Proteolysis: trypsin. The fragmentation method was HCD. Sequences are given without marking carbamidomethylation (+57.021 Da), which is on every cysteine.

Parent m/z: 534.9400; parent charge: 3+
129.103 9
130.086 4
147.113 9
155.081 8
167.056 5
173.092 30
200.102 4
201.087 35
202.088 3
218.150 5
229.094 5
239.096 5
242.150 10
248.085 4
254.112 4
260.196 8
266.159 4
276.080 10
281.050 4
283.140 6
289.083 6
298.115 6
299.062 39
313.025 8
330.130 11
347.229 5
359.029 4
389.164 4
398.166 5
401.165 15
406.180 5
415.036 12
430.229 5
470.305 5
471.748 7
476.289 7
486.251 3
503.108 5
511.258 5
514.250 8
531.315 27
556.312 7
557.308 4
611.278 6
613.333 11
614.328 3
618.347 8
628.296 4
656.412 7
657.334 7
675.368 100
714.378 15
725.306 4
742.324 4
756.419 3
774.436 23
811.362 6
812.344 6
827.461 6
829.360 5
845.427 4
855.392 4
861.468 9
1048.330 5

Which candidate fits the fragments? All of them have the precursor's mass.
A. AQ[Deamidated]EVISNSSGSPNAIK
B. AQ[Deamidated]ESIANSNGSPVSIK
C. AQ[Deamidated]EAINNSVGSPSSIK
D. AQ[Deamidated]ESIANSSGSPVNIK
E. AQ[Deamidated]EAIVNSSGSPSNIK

C fits best. Tally of matched b and y ions: 4 for A, 5 for B, 14 for C, 4 for D and 6 for E.

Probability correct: 99%
Ion assignments:
129.10 → y1-H2O+
130.09 → y1-NH3+
147.11 → y1+
173.09 → a2+
201.09 → b2+
229.09 → internal-NN
260.20 → y2+
266.16 → y5++
330.13 → b3+
347.23 → y3+
401.17 → b4+
511.26 → y15+++
514.25 → b5+
531.32 → y5+
618.35 → y6+
628.30 → b6+
675.37 → y7+
725.31 → b7-NH3+
756.42 → y8-H2O+
774.44 → y8+
811.36 → b8-H2O+
812.34 → b8-NH3+
861.47 → y9+